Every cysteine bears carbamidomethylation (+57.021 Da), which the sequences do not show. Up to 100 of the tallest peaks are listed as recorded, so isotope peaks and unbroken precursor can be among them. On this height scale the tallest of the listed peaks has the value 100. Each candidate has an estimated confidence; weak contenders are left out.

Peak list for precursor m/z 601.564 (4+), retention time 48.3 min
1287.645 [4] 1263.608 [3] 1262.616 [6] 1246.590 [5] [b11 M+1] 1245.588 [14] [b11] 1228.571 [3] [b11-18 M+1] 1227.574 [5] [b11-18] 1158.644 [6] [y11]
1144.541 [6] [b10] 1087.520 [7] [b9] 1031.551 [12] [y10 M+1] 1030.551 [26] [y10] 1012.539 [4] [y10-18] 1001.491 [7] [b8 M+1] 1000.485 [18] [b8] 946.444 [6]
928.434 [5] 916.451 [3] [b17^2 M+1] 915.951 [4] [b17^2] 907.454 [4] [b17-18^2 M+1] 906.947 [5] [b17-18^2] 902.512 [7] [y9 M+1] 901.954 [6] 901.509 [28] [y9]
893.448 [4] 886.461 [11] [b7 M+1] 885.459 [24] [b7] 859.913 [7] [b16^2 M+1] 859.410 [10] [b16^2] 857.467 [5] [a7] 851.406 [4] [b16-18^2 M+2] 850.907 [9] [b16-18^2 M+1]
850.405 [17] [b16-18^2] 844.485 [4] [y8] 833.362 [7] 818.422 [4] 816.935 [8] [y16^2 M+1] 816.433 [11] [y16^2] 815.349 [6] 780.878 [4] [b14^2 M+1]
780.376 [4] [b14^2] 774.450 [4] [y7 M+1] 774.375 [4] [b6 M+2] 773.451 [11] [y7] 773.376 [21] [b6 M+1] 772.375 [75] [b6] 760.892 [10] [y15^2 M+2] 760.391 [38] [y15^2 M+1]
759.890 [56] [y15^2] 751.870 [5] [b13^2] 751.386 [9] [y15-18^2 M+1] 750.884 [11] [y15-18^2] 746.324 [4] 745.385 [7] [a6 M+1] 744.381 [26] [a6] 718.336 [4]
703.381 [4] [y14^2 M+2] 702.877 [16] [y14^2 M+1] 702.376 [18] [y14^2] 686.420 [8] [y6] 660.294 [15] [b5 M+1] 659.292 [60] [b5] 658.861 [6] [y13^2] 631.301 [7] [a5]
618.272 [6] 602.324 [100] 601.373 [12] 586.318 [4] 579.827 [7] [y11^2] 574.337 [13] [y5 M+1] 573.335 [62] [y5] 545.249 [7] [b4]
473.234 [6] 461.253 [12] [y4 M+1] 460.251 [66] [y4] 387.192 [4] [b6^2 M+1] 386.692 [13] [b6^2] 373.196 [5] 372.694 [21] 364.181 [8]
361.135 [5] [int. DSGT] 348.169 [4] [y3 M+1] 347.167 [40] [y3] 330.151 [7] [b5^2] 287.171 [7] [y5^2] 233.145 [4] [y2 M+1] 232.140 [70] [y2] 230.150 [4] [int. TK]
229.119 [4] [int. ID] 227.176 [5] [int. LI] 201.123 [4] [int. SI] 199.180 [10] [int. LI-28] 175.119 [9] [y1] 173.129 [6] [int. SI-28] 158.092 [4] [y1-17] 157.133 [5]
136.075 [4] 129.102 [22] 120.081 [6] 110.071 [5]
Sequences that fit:
* ERVCNLIDSGTKEGASILLDGR 99%
Modified residues: only the fixed ones
Chemical formula: C99H171N31O36S
Theoretical neutral mass: 2402.2224 Da
Explained intensity: 80%
Cleavages seen: 18 of 21
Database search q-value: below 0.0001
Organism: Homo sapiens

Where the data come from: Sample organism: Homo sapiens. Deep label-free proteomics of cardiac biopsies taken during mitral valve surgery from patients with mitral valve regurgitation and dilated left atrium but no atrial fibrillation, comparing right atrium, left atrium and left ventricle. These runs cover only right atrial biopsies from three individuals, each pre-fractionated into 12 high-pH fractions. Conditions of this sample: material: right atrium biopsy; clinical group: mitral valve regurgitation; fraction: 6. Protease for the digest: trypsin. Instrument = Q Exactive; fragmentation = HCD.